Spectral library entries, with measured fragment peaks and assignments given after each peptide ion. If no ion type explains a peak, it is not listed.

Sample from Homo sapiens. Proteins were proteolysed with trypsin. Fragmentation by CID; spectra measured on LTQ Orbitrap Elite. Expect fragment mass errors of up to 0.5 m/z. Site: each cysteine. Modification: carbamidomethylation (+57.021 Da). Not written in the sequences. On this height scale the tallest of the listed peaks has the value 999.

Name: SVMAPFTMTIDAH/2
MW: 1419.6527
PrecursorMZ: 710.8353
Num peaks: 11
318.15 78 b3
389.19 151 b4
517.02 423 y9 2+
556.40 57 y5
617.76 105 y11 2+
865.41 52 b8
935.52 81 y8
1032.48 999 y9
1033.54 288 y9 M+1
1103.68 135 y10
1234.69 242 y11
Probability correct: 99%